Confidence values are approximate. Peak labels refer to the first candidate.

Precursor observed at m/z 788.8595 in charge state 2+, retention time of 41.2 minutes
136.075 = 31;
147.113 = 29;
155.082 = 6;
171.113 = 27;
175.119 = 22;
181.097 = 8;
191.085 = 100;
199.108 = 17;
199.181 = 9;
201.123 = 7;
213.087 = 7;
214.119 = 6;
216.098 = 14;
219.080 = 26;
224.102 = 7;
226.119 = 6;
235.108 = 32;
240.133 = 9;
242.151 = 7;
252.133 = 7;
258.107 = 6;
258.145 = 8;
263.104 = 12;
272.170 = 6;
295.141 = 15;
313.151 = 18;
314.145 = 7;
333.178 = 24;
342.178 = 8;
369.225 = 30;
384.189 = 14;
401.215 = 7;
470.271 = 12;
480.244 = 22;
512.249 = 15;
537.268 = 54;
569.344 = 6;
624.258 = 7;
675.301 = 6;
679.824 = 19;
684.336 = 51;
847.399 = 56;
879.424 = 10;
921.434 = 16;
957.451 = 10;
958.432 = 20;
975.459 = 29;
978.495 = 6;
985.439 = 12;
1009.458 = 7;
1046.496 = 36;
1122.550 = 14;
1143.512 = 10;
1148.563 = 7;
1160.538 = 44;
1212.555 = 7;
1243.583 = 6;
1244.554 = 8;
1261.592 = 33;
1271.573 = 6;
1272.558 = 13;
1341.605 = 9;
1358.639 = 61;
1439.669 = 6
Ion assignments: [(147.113, "y1"), (333.178, "y3"), (480.244, "y4"), (537.268, "y5"), (684.336, "y6"), (847.399, "y7"), (975.459, "y8"), (1046.496, "y9"), (1160.538, "y10"), (1261.592, "y11"), (1358.639, "y12"), (679.824, "y12++"), (219.080, "b2"), (258.145, "y2-H2O"), (957.451, "y8-H2O"), (958.432, "y8-NH3"), (1143.512, "y10-NH3"), (1243.583, "y11-H2O"), (1341.605, "y12-NH3"), (155.082, "b2-CH4SO"), (252.133, "b3-CH4SO"), (191.085, "a2"), (171.113, "PT-CO internal"), (181.097, "PT-H2O internal"), (199.108, "PT internal"), (216.098, "TN internal"), (295.141, "PTN-H2O internal"), (313.151, "PTN internal"), (314.145, "NAQ internal"), (384.189, "APTN internal"), (512.249, "PTNAQ internal"), (136.075, "imm. Y")]
Proposed sequence: M(ox)APTNAQYFGFGEK - confident, 99%
Calculated mass: 1575.7028 Da
Precursor error: +1.1 ppm
Matched intensity: 72%
Bonds covered: 11 of 13
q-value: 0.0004
Neutral mass: 1575.704 Da

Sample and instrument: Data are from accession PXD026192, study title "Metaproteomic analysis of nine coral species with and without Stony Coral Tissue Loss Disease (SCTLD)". Experimental condition: organism: Meandrina meandrites; material: coral nubbin (tissue with skeleton). The proteins were cleaved with trypsin. Acquired on Orbitrap Fusion Lumos.